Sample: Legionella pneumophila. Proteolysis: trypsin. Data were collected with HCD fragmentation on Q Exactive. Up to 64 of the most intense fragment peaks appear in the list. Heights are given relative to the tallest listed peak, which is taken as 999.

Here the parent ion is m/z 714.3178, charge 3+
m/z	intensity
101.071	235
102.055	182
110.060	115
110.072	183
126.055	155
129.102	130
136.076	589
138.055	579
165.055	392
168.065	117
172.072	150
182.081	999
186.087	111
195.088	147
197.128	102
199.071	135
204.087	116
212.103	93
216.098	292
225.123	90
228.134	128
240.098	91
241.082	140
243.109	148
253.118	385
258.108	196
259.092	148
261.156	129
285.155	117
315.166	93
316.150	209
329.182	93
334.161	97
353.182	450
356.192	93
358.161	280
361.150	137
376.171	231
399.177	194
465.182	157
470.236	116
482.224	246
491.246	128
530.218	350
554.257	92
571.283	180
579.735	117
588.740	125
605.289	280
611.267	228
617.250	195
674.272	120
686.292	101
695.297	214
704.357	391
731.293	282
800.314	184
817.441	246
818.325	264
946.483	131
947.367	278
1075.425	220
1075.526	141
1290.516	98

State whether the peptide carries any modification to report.
No, nothing to report.

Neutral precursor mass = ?
A neutral mass of 2139.932 Da follows from (m/z − 1.00728) × 3.

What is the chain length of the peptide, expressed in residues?
The peptide has 21 residues.

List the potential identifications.
1) HGGFMSGGSEQTNVTNLGNAY - very strong, 99%

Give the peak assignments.
immonium Q: 101.07
immonium E: 102.06
immonium H: 110.07
immonium Y: 136.08
y1: 182.08
b2: 195.09
internal-GNA: 243.11
y2: 253.12
internal-NLG: 285.16
internal-TNV: 315.17
internal-TNL: 329.18
internal-LGNA: 356.19
b4: 399.18
b10-H2O²⁺: 465.18
b5: 530.22
b12-H2O²⁺: 579.74
b12²⁺: 588.74
b6: 617.25
b7: 674.27
b14-H2O²⁺: 686.29
b14²⁺: 695.30
b8: 731.29
b9-H2O: 800.31
b9: 818.33
b10: 947.37
b11: 1075.43
b13: 1290.52

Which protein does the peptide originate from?
Cytochrome c type biogenesis protein CycH (JBK99_10270, A0A128KZU2), residues 104 to 124; it is shared, with other genes numbering 1.

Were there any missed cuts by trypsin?
None.